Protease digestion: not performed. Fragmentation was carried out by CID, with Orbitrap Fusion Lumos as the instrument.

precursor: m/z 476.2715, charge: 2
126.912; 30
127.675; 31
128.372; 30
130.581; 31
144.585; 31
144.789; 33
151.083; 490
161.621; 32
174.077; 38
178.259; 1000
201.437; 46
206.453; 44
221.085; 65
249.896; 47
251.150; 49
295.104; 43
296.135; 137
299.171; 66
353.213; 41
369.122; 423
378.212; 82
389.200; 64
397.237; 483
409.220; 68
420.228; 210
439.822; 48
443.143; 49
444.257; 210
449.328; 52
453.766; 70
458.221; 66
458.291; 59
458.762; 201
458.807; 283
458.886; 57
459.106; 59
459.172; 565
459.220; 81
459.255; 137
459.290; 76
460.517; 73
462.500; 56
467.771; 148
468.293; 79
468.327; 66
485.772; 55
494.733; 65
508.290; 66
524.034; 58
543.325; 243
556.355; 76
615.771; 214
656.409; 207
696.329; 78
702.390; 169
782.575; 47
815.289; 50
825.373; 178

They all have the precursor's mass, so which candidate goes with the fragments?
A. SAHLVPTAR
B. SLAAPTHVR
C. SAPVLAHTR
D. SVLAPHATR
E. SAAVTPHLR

A, namely SAHLVPTAR. Looking at matched b and y ions, we get 7 for A, 0 for B, 1 for C, 0 for D and 1 for E.

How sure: very strong, 98%
Peak identities: 296.135 -> b3, 397.237 -> y7^2, 409.220 -> b4, 444.257 -> y4, 508.290 -> b5, 543.325 -> y5, 656.409 -> y6